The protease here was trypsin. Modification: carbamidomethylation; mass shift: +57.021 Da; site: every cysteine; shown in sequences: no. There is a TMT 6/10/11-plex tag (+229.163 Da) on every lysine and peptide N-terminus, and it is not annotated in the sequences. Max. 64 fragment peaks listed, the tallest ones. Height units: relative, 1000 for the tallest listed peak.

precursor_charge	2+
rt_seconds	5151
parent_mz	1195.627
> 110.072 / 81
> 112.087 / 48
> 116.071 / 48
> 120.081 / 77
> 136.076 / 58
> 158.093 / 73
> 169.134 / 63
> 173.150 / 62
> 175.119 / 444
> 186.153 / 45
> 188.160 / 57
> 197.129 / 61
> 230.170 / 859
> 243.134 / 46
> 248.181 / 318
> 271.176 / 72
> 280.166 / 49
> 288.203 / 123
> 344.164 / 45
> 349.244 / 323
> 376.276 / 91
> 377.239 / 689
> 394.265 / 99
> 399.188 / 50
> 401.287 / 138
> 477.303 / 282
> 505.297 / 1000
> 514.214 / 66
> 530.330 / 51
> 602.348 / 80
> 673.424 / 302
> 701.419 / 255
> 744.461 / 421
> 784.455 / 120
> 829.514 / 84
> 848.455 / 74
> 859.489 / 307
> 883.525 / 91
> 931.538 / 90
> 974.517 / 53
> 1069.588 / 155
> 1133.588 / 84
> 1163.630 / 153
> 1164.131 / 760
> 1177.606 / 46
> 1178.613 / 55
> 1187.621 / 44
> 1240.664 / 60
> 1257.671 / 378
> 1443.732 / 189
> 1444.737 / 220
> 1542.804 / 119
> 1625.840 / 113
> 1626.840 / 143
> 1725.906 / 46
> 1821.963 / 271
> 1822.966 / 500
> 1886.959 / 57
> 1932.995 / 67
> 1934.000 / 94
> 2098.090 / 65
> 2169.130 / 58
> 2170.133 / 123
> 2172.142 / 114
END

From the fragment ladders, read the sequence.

For precursor m/z 1195.627 and charge 2+: neutral mass 2389.239 Da.

y ions, from the C-terminus, starting at water plus a proton (19.018):
y1 175.119: +156.101 = R
y2 288.203: +113.084 = L/I
y3 401.287: +113.084 = L/I
y4 530.330: +129.043 = E
y6 744.461: +214.131 = maybe L/I + T; order not shown
y7 859.489: +115.028 = D
y8 974.517: +115.028 = D
y? 1257.671: +283.154 = a gap, left open
y? 1443.732: +186.061 = maybe W, or A + D, or E + G; order not shown
y? 1542.804: +99.072 = V
Step from the last y ion to MH+: 847.44 = a gap, left open

b ladder, starting at 1.007 for a proton, read from the N-terminus:
b1 377.239: +376.232 = F with the terminal +229.16
b2 505.297: +128.058 = Q
b3 602.348: +97.051 = P
b4 701.419: +99.071 = V
b5 848.455: +147.036 = M(+15.99)
b? 1133.588: +285.133 = maybe E + R, or V + W; order not shown

What the steps support is FQPVM(ox)V(186.061 Da)(283.154 Da)DD(214.131 Da)ELLR; they leave the rest open. Any L could be I.

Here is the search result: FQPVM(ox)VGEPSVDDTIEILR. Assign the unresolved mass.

186.061: GE, 186.064 by calculation
283.154: PSV, 283.153 by calculation
214.131: TI, 214.132 by calculation
Peptide mass: 2389.240 Da (calculated).

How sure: very strong
Assigned peaks: 175.119 y1 | 288.203 y2 | 401.287 y3 | 530.330 y4 | 744.461 y6 | 859.489 y7 | 974.517 y8 | 1257.671 y11 | 1443.732 y13 | 1542.804 y14 | 377.239 b1 | 505.297 b2 | 602.348 b3 | 701.419 b4 | 848.455 b5 | 1133.588 b8 | 158.093 y1-NH3 | 271.176 y2-NH3 | 1625.840 y15-CH4SO | 1821.963 y17-CH4SO | 784.455 b5-CH4SO | 883.525 b6-CH4SO | 1069.588 b8-CH4SO | 349.244 a1 | 477.303 a2 | 673.424 a4 | 1163.630 p-CH4SO++ | 169.134 internal PV-CO | 197.129 internal PV | 243.134 internal IE | 344.164 internal PVM(ox) | 399.188 internal PSVD | 514.214 internal PSVDD | 112.087 imm R-NH3 | 120.081 imm F | 230.170 whole tag | 1444.737 y13 13C | 1626.840 y15-CH4SO 13C | 1822.966 y17-CH4SO 13C